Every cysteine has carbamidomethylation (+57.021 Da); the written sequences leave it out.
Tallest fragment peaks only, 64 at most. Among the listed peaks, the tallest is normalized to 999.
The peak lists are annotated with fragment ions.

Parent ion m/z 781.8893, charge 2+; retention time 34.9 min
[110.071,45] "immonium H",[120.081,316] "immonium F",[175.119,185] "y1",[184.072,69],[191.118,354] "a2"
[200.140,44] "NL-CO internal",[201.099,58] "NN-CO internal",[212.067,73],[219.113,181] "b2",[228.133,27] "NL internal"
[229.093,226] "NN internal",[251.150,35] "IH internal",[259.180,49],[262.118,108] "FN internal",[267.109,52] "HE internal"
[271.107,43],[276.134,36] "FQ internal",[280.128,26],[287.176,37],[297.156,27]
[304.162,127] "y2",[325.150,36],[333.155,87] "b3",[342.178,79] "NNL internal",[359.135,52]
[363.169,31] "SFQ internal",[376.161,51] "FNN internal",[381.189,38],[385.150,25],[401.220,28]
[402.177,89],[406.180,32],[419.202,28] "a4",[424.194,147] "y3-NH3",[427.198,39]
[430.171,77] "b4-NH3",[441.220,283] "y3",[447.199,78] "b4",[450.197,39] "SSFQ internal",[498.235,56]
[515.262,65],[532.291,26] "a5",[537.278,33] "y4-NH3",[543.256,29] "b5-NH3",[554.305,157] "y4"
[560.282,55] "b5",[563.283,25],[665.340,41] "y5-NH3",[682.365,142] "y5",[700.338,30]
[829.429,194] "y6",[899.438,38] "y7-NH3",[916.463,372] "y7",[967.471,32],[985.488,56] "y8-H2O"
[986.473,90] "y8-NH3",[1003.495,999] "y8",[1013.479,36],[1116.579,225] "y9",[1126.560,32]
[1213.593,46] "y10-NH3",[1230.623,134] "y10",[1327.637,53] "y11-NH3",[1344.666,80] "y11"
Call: AFNNLSSFQIHER 0.99
Mods: none
Formula: C69H103N21O21
Theoretical neutral mass: 1561.7637 Da
Cleavages seen: 11 of 12
Observed mass: 1561.764 Da

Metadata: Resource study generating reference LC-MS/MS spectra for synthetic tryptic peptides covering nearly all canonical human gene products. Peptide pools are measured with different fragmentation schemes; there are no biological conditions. The sample: run type: standard. Peptide fragmentation: HCD. No biological sample was used; the peptides were synthesised.